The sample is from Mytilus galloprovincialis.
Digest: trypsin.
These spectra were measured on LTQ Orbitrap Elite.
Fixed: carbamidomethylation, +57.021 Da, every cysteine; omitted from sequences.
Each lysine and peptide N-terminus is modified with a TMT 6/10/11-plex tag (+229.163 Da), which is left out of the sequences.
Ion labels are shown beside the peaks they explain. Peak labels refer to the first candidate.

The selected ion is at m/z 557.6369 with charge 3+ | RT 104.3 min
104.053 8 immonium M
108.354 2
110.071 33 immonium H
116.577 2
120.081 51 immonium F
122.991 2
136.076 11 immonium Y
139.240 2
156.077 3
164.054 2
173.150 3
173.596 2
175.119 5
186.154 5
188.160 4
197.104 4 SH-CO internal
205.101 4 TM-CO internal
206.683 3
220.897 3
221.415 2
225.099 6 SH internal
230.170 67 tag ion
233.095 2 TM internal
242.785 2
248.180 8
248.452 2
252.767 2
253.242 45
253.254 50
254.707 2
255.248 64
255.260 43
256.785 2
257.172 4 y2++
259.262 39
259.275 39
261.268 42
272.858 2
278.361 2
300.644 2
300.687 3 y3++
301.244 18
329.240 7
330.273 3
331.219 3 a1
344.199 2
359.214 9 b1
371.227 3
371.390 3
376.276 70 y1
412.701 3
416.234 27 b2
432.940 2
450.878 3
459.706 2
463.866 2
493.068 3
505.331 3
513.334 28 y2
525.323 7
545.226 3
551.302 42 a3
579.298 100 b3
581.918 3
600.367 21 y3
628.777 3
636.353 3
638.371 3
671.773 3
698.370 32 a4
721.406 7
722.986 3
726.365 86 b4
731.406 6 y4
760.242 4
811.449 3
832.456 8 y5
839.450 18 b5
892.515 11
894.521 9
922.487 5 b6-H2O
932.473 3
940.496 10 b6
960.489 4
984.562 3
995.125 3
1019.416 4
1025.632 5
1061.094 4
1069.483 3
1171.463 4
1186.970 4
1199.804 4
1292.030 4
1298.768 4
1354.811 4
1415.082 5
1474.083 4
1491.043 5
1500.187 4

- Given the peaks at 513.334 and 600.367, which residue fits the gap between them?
  A residue mass of 87.032, that of serine (S), matches the observed gap of 87.033.

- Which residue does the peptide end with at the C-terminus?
  K = lysine.

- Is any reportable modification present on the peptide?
  Nope.

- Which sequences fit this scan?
  EGYFITMSHK - confident, 99%

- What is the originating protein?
  Large ribosomal subunit protein mL62 (MGAL_10B076957, A0A8B6HAX6), residues 119 to 128.

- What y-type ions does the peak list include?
  y1, y2, y3, y4 and y5.

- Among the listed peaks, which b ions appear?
  b1, b2, b3, b4, b5 and b6.

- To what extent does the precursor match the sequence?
  The calculated m/z is 557.6374, so the error is -0.9 ppm.